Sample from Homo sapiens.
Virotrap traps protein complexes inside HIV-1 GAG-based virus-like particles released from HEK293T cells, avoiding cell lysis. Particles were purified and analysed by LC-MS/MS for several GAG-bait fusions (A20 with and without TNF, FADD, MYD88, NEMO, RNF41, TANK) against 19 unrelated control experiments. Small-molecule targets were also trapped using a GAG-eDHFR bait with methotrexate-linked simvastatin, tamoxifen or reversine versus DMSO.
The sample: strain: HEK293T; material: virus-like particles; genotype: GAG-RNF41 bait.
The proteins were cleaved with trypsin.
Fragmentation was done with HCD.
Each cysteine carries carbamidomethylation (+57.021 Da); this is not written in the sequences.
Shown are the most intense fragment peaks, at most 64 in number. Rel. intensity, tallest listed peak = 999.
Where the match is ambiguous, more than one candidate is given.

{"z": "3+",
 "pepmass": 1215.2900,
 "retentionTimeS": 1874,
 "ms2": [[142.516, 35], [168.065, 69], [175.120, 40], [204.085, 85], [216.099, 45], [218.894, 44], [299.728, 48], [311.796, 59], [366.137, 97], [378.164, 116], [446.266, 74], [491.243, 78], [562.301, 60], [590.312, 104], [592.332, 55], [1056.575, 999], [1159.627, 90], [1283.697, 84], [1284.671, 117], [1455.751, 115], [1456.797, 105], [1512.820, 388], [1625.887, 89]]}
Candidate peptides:
- TEFLVQMQGVGNNNDGTLVLGATNIPWVLDSAIR picked at isotope +1 - 0.75
Precursor neutral mass: 3642.848 Da (M+1 peak)
Peaks accounted for: 175.12 y_1 | 378.16 b_3 | 446.27 y_4 | 491.24 b_4 | 590.31 b_5 | 1056.58 y_9 | 1283.70 y_11 | 1512.82 y_14 | 1625.89 y_15